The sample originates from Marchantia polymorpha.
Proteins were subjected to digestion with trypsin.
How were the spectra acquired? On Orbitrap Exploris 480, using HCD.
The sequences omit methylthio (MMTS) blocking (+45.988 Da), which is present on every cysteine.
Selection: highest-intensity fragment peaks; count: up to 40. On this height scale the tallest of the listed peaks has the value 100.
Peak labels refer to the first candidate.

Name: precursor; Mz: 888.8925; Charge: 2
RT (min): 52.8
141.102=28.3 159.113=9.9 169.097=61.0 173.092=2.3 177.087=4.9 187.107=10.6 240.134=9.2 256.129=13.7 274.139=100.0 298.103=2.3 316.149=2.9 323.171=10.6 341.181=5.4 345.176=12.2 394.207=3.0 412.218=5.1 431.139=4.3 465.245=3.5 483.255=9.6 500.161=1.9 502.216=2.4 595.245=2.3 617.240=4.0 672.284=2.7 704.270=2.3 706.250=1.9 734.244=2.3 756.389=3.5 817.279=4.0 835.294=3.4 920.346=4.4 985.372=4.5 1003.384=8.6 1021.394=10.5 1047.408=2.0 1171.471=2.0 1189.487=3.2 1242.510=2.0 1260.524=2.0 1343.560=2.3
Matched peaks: 177.087 = y2 +AS | 274.139 = y3 +P | 345.176 = y4 +A | 756.389 = y9 | 187.107 = b2 +SV | 316.149 = b3 +E | 502.216 = b5 +GE | 617.240 = b6 +D | 704.270 = b7 +S | 920.346 = b9 +TD | 1021.394 = b10 +T | 1189.487 = b12 +PA | 1260.524 = b13 +A | 256.129 = y3-H2O | 169.097 = b2-H2O | 1003.384 = b10-H2O | 1171.471 = b12-H2O | 1242.510 = b13-H2O | 1343.560 = b14-H2O | 159.113 = a2 | 173.092 = internal AT | 240.134 = internal PAA | 341.181 = internal TPAA | 412.218 = internal PAATA | 431.139 = internal EGED | 483.255 = internal PAATAA
Likeliest peptide: SVEGEDSTDTPAATAAPAS
Estimated probability: 0.99
Mods: none
Chemical formula: C71H113N19O34
Calculated mass: 1775.7697 Da
Precursor error: +0.4 ppm
Matched intensity: 80%
Cleavages seen: 12 of 18
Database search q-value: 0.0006